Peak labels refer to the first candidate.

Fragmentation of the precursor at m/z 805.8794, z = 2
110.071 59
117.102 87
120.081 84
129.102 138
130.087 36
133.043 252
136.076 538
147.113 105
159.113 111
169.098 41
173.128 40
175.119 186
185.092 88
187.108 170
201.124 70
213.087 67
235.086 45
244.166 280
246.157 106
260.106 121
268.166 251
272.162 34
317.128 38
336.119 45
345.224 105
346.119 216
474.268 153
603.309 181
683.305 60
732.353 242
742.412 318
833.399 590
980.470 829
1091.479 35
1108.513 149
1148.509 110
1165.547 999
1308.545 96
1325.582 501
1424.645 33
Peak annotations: y(1) = 175.119, y(2) = 246.157, y(3) = 345.224, y(4) = 474.268, y(5) = 603.309, y(6) = 732.353, y(7) = 833.399, y(8) = 980.470, y(9) = 1108.513, y(11) = 1424.645, b(2) = 187.108, b(11)^2+ = 683.305, b(2)-H2O = 169.098, a(2) = 159.113, int VC(cam) = 260.106, imm. F = 120.081, imm. C(cam) = 133.043
Peptide: SVC(cam)RQFTEEEVAR
Match probability: 0.99
Calculated monoisotopic mass: 1609.7519 Da; Backbone bonds with an ion: 10 of 12; Neutral mass: 1609.744 Da; Specificity: one end was not made by the enzyme

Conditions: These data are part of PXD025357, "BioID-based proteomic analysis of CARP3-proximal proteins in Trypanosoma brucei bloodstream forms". Organism(s): Trypanosoma brucei. Recorded for this sample: material: cells; time: bloodstream form. Digestion of the proteins employed trypsin. The data come from Q Exactive. Peaks come from MaxQuant's processed lists, in which most multiply charged fragments are given as 1+.